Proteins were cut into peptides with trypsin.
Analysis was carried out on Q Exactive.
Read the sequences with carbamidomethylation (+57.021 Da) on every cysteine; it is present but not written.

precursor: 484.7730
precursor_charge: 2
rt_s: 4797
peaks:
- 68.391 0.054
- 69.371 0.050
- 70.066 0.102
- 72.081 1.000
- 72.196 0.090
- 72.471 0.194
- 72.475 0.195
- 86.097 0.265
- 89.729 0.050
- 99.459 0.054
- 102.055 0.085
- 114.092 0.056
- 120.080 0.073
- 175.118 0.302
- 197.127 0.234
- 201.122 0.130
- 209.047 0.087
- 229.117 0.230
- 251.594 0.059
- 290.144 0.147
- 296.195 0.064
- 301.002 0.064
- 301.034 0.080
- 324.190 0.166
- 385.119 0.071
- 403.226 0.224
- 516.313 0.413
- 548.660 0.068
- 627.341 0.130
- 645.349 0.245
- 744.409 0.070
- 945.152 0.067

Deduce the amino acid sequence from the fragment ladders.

The neutral mass of the precursor (m/z 484.7730, 2+) is 967.531 Da.

y ladder, read from the C-terminal end, beginning with water plus a proton (19.018):
y1 175.118: +156.100 = R
y2 290.144: +115.026 = D
y3 403.226: +113.082 = L/I
y4 516.313: +113.087 = L/I
y5 645.349: +129.036 = E
Interval from the last y ion to the full peptide (MH+): 323.19 = a stretch of undetermined residues

So far the sequence reads [gap 323.19]ELLDR, with masses in place of the unread parts. Mass does not tell L from I, so L stands for either.

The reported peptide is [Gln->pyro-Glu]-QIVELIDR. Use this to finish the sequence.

323.19 Da is [Gln->pyro-Glu]-QIV, whose residues add up to 323.185.
The whole peptide comes to 967.534 Da, against 967.531 measured.

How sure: 99%
What each peak is: immonium V (72.081), immonium L/I (86.097), immonium E (102.055), y_1 (175.118), a_2 (197.127), internal-VE-CO (201.122), internal-VE (229.117), y_2 (290.144), a_3 (296.195), b_3 (324.190), y_3 (403.226), y_4 (516.313), y_5-H2O (627.341), y_5 (645.349)